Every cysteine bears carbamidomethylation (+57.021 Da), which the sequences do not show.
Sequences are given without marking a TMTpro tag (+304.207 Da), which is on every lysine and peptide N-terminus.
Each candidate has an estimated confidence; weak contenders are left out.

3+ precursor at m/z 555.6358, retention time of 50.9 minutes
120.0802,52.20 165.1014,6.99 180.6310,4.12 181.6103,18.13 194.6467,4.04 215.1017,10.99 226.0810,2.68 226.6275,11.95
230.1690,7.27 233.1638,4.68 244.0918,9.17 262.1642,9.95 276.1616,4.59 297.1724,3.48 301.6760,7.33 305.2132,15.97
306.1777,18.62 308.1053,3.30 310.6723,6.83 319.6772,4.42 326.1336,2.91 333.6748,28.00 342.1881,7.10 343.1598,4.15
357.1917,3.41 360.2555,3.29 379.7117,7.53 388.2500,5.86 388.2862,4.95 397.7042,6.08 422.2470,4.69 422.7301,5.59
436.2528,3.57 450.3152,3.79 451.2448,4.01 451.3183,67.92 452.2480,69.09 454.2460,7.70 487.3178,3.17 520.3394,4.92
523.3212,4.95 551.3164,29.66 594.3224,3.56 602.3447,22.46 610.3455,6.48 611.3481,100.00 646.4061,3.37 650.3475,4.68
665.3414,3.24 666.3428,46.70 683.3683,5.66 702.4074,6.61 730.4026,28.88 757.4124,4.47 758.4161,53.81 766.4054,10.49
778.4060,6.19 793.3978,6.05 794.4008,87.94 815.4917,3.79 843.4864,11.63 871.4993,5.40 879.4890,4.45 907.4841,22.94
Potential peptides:
  M(ox)VDQLFCK [99%]
Calculated mass: 1663.8923 Da
Error: -4.0 ppm
Matched intensity: 74%
Protein match: General transcription factor II-I (GTF2I, P78347)
Protein positions: 469-476
Protein's organism: Homo sapiens
Residues whose order the peaks leave open: none
Assigned peaks: 120.08 imm(F), 215.10 internal VD, 244.09 internal DQ, 305.21 cleaved tag, 306.18 y2 2+, 308.11 internal FC, 343.16 internal VDQ, 379.71 y3 2+, 436.25 y4 2+, 451.32 y1, 452.25 b1, 487.32 b2-CH4SO, 523.32 a2, 551.32 b2, 594.32 y2-NH3, 602.34 b3-CH4SO, 611.35 y2, 666.34 b3, 730.40 b4-CH4SO, 758.42 y3, 766.41 a4, 794.40 b4, 843.49 b5-CH4SO, 871.50 y4, 879.49 a5, 907.48 b5

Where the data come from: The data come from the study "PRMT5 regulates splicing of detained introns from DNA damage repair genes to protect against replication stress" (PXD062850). The sample material stems from Homo sapiens. Experimental condition: material: Merkel cell carcinoma cells. The digestion used trypsin. The measurements used Orbitrap Eclipse as the mass spectrometer and HCD for fragmentation.